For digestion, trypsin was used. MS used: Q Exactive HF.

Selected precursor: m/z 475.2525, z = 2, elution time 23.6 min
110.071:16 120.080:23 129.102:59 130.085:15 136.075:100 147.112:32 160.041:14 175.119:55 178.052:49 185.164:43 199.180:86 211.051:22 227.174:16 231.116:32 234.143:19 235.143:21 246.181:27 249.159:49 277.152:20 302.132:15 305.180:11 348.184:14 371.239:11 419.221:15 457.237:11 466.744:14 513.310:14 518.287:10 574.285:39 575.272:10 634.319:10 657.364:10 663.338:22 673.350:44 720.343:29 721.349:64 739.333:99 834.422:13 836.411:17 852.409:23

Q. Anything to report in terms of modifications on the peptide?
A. Negative.

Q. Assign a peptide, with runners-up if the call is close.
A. IYVGPDASK (near certain)

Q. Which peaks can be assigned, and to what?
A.
- y1-H2O, 129.102
- y1-NH3, 130.085
- imm. Y, 136.075
- y1, 147.112
- y2, 234.143
- a2, 249.159
- b2, 277.152
- y3, 305.180
- y6, 574.285
- y7, 673.350
- y8, 836.411
Probably mixed in: LLSDVANSK [z=2] - b2 227.174, y3 348.184, y4 419.221, y5 518.287, y7 720.343